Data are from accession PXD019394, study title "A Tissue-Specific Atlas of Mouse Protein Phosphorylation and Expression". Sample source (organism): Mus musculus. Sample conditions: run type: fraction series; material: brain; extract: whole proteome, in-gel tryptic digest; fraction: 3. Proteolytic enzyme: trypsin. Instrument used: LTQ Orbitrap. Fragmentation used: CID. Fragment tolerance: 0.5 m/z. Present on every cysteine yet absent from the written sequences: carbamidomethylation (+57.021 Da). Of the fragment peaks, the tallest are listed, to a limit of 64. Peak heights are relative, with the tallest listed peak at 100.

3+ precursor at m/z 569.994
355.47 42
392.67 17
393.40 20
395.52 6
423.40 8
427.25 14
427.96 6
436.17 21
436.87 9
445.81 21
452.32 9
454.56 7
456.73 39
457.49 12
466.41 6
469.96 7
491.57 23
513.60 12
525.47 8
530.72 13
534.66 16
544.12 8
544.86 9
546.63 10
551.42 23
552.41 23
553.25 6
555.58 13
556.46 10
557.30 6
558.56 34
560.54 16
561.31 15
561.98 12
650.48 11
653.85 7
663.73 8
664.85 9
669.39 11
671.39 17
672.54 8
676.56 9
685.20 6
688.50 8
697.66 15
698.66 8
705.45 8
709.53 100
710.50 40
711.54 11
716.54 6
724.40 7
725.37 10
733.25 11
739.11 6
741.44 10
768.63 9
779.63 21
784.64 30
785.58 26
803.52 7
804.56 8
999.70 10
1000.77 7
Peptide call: VPYTPLLSQPGPTLPK
Confidence: 90%
Theoretical neutral mass: 1706.9607 Da
Backbone bonds with an ion: 7 of 15
Protein match: Netrin receptor DCC (Dcc, P70211)
Protein's organism: Mus musculus
Neutral mass: 1706.960 Da
Labelled peaks:
* 355.47 = y(7)++
* 491.57 = b(9)-H2O++
* 555.58 = y(5)
* 558.56 = b(5)
* 671.39 = b(6)
* 672.54 = b(6) 13C
* 676.56 = b(13)++
* 709.53 = y(7)
* 710.50 = y(7) 13C
* 733.25 = b(14)++
* 784.64 = b(7)
* 999.70 = b(9)
* 1000.77 = b(9) 13C